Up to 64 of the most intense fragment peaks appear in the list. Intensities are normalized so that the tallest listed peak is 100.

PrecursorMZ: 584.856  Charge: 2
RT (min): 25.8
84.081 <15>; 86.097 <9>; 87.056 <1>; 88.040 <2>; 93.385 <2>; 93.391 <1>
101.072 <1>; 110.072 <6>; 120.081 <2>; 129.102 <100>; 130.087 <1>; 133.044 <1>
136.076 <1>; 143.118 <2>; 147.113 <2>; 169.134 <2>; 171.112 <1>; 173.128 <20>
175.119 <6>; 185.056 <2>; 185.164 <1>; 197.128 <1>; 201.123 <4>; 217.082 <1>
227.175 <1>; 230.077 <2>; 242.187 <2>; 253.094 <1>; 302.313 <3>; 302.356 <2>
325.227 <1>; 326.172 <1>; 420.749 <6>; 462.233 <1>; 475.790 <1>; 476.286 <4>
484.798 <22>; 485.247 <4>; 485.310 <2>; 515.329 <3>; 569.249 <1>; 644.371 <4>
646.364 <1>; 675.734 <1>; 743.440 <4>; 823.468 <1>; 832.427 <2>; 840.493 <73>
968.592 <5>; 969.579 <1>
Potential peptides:
1. SIKPVEQVLR | 0.99
Modifications: none
Molecular formula: C52H93N15O15
Calculated mass: 1167.6976 Da
Intensity explained: 55%
From protein: Bip/Heat shock protein 70 / Zinc finger/ C3HC4 type (QR46_0237, A0A132P0C8)
Protein positions: 359-368
Organism: Giardia duodenalis
Ions assigned: 175.119 y1 | 515.329 y4 | 644.371 y5 | 743.440 y6 | 840.493 y7 | 420.749 y7 2+ | 968.592 y8 | 484.798 y8 2+ | 201.123 b2 | 823.468 y7-NH3 | 475.790 y8-H2O 2+ | 476.286 y8-NH3 2+ | 173.128 a2 | 169.134 internal-PV-CO | 197.128 internal-PV | 242.187 internal-IK | 326.172 internal-PVE | 84.081 immonium K-NH3 | 86.097 immonium L/I | 101.072 immonium Q

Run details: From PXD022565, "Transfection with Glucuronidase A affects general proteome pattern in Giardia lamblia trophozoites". The sample was prepared from Giardia duodenalis assemblage B. Digestion: trypsin. Tandem mass spectra were obtained on Q Exactive HF by means of HCD fragmentation.